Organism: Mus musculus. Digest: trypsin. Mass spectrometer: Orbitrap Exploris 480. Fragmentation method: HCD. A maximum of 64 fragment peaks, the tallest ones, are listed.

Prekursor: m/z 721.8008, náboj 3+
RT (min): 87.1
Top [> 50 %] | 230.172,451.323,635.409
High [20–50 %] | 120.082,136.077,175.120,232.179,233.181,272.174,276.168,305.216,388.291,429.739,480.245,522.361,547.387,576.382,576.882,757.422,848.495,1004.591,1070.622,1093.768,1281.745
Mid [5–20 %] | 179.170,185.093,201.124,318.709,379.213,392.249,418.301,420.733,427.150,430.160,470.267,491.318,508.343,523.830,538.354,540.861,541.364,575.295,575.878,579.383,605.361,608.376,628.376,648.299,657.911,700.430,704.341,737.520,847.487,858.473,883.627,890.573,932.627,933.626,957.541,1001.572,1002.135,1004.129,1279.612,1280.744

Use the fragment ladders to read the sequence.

Neutral mass 2162.381 Da (precursor m/z 721.8008, 3+).

The y ions, taken from the C-terminus, build up from water plus a proton (19.018):
y1 451.323: +432.305 = K(+304.21)
y2 883.627: +432.304 = K(+304.21)
y4 1093.768: +210.141 = a gap that fits L/I + P (order open)
Final y -> MH+: 1069.62 = a gap that this step does not resolve

b series read N-terminus first; origin at a proton (1.007):
b1 392.249: +391.242 = S with the terminal +304.21
b2 491.318: +99.069 = V
b3 628.376: +137.058 = H
b4 757.422: +129.046 = E
b5 858.473: +101.051 = T
b6 957.541: +99.068 = V
b7 1070.622: +113.081 = L/I

What the steps support is [+304.2071]-SVHETVL[gap 210.141]K[+304.2071]K[+304.2071]; they leave the rest open. I and L are not distinguished.

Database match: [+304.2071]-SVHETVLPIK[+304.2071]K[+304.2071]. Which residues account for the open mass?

210.141 Da is PI, whose residues add up to 210.137.
Calculated mass 2162.361 Da; observed 2162.381 Da.

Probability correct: 99%
Ions assigned:
305.22	whole tag
379.21	b4++
392.25	b1
420.73	b5-H2O++
429.74	b5++
451.32	y1
470.27	b6-H2O++
491.32	b2
547.39	y4++
628.38	b3
757.42	b4
858.47	b5
883.63	y2
957.54	b6
1070.62	b7
1093.77	y4